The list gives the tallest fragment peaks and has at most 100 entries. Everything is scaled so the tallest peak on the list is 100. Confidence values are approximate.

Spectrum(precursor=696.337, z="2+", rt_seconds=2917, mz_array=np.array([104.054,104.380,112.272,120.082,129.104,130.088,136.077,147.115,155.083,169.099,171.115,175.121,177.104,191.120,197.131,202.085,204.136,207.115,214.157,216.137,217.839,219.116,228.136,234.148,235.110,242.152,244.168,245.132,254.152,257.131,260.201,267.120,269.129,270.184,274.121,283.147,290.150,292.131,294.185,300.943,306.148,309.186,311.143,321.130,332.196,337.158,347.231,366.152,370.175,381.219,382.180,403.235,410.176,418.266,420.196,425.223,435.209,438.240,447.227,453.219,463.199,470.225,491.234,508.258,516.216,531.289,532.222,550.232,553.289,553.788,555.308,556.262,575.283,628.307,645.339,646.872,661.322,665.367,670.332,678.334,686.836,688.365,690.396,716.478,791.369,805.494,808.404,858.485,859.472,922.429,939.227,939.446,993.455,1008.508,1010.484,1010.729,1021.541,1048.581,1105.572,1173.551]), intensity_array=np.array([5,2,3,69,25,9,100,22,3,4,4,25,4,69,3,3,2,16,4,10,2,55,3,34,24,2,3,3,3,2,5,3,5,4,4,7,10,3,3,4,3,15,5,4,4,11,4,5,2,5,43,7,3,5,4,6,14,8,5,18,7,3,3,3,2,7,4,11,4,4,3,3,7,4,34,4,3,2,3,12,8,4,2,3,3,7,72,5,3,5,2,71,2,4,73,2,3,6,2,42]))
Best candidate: AFYAMYNQLDR (0.99)
Chemical formula: C63H90N16O18S; Calculated mass: 1390.6340 Da; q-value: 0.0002; Neutral mass: 1390.659 Da
Assignments:
m/z 104.05: imm. M
m/z 120.08: imm. F
m/z 136.08: imm. Y
m/z 175.12: y1
m/z 191.12: a2
m/z 207.12: internal YA-CO
m/z 214.16: internal QL-CO
m/z 219.12: b2
m/z 235.11: internal YA
m/z 242.15: internal QL
m/z 283.15: internal FY-CO
m/z 290.15: y2
m/z 311.14: internal FY
m/z 366.15: internal YAM
m/z 382.18: b3
m/z 403.24: y3
m/z 425.22: a4
m/z 435.21: b4-H2O
m/z 453.22: b4
m/z 470.23: y7++
m/z 628.31: y5-NH3
m/z 645.34: y5
m/z 808.40: y6
m/z 922.43: y7-NH3
m/z 939.45: y7
m/z 993.46: y8-NH3
m/z 1010.48: y8
m/z 1173.55: y9

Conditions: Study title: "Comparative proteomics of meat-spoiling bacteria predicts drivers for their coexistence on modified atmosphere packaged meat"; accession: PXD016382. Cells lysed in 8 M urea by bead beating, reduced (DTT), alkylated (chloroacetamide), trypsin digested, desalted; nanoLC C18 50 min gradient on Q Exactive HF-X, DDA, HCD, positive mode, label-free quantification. The proteins were cleaved with trypsin. Acquired on Q Exactive HF-X with HCD.